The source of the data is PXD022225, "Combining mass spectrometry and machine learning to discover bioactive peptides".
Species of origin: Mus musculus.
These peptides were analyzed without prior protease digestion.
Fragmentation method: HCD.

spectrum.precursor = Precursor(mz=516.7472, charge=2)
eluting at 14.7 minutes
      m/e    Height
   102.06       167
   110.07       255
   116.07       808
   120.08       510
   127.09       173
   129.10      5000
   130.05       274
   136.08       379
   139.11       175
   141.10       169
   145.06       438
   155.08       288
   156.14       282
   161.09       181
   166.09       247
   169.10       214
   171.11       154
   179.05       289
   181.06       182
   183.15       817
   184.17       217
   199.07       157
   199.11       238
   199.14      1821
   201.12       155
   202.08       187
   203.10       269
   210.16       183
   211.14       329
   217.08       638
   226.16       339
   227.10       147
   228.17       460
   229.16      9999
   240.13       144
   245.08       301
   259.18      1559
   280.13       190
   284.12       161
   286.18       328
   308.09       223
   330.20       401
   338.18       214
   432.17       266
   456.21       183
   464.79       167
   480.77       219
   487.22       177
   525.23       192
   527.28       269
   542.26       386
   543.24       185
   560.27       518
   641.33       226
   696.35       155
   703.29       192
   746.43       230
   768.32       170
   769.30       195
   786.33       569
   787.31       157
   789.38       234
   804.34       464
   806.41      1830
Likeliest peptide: DEKNSETPL 99%
PTMs: none | Elemental formula: C42H69N11O19 | Calculated monoisotopic mass: 1031.4771 Da | Error: +2.6 ppm | Share of listed intensity explained: 37% | Bonds covered: 4 of 8 | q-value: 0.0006 | Protein: Solute carrier organic anion transporter family member 1B2 (Slco1b2, Q9JJL3) | Organism: Mus musculus | Measured neutral mass: 1031.480 Da | Order not shown by the fragments: D1-E2, K3-N4, S5-E6, P8-L9
Fragment ions: 102.06 -> immonium E | 211.14 -> y2-H2O | 217.08 -> a2 | 229.16 -> y2 | 245.08 -> b2 | 330.20 -> y3 | 432.17 -> NSET internal | 487.22 -> b4 | 703.29 -> b6 | 786.33 -> b7-H2O | 787.31 -> b7-NH3 | 804.34 -> b7